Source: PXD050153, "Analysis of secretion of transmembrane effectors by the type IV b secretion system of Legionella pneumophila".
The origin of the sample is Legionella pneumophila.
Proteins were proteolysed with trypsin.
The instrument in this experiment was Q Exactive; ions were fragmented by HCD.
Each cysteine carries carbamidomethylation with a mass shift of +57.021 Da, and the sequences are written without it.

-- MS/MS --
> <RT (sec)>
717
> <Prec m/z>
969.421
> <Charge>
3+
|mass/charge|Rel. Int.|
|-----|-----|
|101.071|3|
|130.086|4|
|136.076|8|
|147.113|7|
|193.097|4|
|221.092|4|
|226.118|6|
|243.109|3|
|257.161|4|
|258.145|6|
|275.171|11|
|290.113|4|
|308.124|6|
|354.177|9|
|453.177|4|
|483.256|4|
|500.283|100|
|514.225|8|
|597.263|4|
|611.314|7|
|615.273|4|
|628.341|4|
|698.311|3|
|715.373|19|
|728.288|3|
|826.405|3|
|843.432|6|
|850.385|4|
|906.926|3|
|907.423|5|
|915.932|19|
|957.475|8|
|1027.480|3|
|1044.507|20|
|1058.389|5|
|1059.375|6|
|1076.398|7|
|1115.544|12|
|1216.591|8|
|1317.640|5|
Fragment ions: 500.283 y4; 1044.507 y9; 715.373 y6; 915.932 y18++; 1115.544 y10; 275.171 y2; 354.177 QPQ internal; 136.076 imm Y; 1216.591 y11; 514.225 PSSGGQ internal; 957.475 y8; 1076.398 b9; 611.314 y5-NH3; 147.113 y1; 258.145 y2-NH3; 226.118 QP internal; 308.124 b3; 843.432 y7; 1059.375 b9-NH3; 907.423 y18-NH3++; 1317.640 y12; 1058.389 b9-H2O; 221.092 b2; 193.097 a2; 290.113 b3-H2O; 453.177 b4-H2O; 628.341 y5; 257.161 y2-H2O; 130.086 y1-NH3; 483.256 y4-NH3; 243.109 NQ internal; 728.288 b6; 906.926 y18-H2O++; 826.405 y7-NH3; 1027.480 y9-NH3; 101.071 imm Q
Leading candidate: GYSYQENSM[Oxidation]PSSGGQTTASNQSQPQQK (secure, 99%)
Modified residues: oxidation on M9
Calculated mass: 2905.2421 Da
Intensity explained: 96%
Bonds covered: 15 of 26
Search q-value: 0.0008
Observed mass: 2905.241 Da
Stretches of unproven order: G1-Y2, Y4-E6, N7-M9, P10-Q15, P24-Q25